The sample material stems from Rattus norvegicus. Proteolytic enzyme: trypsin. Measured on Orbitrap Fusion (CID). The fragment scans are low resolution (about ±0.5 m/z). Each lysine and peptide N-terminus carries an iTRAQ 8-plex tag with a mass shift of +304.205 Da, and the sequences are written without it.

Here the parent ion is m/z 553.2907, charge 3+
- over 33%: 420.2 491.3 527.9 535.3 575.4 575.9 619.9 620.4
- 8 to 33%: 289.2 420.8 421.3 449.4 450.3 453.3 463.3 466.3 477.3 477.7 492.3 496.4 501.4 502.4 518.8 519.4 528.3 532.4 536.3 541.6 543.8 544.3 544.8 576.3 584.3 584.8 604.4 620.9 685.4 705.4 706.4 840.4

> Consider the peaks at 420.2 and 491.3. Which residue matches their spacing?
Gap of 71.1 observed, consistent with residue mass 71.0 for alanine (A).

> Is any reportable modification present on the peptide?
No, none.

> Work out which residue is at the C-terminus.
Arginine, written R.

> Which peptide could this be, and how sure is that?
FTTDAITLAMNR
Certainty: 0.99

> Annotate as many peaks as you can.
y2 at 289.2 | y3 at 420.2 | y4 at 491.3 | y5 at 604.4 | y6 at 705.4 | b5 at 840.4 | b6^2 at 477.3 | b7^2 at 527.9 | b8^2 at 584.3 | b9^2 at 619.9 | b10^2 at 685.4 | b2-H2O at 535.3 | b7-H2O^2 at 518.8 | b8-H2O^2 at 575.4 | y4 iso1 at 492.3 | y6 iso1 at 706.4

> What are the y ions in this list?
y2, y3, y4, y5 and y6.

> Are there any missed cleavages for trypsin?
No missed sites.